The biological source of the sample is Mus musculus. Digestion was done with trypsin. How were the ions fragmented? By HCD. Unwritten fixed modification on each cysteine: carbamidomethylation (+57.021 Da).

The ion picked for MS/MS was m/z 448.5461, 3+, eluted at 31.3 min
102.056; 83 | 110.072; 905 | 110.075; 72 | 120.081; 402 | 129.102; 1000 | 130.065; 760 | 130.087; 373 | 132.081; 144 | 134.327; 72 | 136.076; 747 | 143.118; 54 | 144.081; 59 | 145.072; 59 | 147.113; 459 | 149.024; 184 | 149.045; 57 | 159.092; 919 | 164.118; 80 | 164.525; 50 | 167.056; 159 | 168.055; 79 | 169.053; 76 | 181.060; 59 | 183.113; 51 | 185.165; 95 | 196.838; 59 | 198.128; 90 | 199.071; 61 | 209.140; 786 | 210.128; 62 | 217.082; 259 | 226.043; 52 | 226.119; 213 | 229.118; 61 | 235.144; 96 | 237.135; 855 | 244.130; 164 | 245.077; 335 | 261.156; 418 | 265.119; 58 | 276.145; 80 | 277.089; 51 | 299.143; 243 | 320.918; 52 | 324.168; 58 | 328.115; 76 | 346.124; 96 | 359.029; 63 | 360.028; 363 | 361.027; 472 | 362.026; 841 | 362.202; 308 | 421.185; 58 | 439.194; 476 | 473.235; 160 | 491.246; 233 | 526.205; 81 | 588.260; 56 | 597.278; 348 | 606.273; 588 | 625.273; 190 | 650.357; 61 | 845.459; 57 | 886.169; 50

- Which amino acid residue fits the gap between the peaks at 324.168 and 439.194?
  Peak-to-peak difference 115.026; matches aspartate (D), residue mass 115.027.

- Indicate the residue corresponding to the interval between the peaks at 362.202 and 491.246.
  Observed 129.044, residue mass 129.043, matched to glutamate (E).

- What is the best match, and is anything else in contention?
  HVSDWLDETNK
Reliability: almost certain, 99%

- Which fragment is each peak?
  147.113  y1
261.156  y2
362.202  y3
491.246  y4
606.273  y5
237.135  b2
324.168  b3
439.194  b4
625.273  b5
129.102  y1-H2O
130.087  y1-NH3
244.130  y2-NH3
473.235  y4-H2O
588.260  y5-H2O
421.185  b4-H2O
209.140  a2
597.278  a5
217.082  int DE-CO
229.118  int LD
245.077  int DE
328.115  int DET-H2O
346.124  int DET
102.056  imm E
110.072  imm H
159.092  imm W

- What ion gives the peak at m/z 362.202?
  m/z 362.202 is labelled y3, which refers to the last 3 residues (TNK), charge 1+.

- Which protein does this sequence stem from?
  Spermatid perinuclear RNA-binding protein (Strbp, Q91WM1), residues 44 to 54.

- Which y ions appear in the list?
  y1, y2, y3, y4 and y5.